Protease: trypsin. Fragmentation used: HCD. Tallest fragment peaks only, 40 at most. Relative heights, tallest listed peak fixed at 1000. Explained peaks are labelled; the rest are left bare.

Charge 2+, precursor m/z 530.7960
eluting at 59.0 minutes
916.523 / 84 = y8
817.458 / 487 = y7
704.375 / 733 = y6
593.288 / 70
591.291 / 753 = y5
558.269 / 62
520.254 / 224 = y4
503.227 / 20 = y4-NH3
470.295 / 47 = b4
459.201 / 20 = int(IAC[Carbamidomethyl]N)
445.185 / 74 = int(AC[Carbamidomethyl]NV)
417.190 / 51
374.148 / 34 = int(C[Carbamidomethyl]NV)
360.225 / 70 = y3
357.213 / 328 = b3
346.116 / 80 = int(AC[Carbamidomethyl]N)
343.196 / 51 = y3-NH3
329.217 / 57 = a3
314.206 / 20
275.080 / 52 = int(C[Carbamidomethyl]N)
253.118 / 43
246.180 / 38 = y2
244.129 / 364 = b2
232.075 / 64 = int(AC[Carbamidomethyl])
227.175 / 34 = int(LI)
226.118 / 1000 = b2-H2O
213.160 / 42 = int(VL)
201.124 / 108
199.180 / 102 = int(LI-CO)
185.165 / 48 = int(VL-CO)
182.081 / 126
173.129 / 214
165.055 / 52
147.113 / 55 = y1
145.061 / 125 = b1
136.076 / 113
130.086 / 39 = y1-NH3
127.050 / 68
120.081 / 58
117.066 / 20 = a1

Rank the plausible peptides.
  [Carbamyl]-TVLIAC[Carbamidomethyl]NVK: 99%

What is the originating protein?
DNA replication licensing factor MCM3 (MCM3, P25205), residues 258 to 266.

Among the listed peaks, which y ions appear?
y1, y2, y3, y4, y5, y6, y7 and y8.

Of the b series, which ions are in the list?
b1, b2, b3 and b4.